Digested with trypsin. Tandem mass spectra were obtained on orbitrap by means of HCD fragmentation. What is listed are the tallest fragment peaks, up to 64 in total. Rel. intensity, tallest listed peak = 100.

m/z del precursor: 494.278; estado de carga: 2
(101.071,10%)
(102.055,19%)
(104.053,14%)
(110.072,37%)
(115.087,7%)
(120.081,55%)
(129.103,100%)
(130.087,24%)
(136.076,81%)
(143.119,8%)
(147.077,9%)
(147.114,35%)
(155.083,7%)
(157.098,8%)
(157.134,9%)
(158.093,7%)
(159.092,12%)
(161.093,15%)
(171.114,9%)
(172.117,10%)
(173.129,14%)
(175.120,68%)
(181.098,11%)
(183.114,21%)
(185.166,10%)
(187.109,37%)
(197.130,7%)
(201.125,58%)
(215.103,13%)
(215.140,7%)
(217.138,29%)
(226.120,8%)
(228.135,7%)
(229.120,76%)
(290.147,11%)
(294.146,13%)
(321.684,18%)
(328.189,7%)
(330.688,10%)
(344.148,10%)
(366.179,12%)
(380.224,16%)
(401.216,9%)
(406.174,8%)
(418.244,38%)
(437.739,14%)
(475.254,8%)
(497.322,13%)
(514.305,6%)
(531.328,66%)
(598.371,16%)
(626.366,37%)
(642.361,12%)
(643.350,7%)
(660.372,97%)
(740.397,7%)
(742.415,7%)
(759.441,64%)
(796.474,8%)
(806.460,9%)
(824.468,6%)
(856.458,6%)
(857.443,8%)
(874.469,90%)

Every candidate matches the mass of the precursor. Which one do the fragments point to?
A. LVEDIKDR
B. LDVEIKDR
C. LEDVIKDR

The answer is B. Matched b and y ions per candidate: 6 for A, 12 for B and 6 for C.

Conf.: 0.99
Annotation: 102.055 = Imm-E, 158.093 = y1-NH3, 175.120 = y1, 187.109 = internal DV-CO, 201.125 = a2, 215.103 = internal DV, 229.120 = b2, 290.147 = y2, 321.684 = y5-H2O++, 328.189 = b3, 330.688 = y5++, 344.148 = internal DVE, 380.224 = y6++, 401.216 = y3-NH3, 418.244 = y3, 437.739 = y7++, 514.305 = y4-NH3, 531.328 = y4, 642.361 = y5-H2O, 643.350 = y5-NH3, 660.372 = y5, 742.415 = y6-NH3, 759.441 = y6, 856.458 = y7-H2O, 857.443 = y7-NH3, 874.469 = y7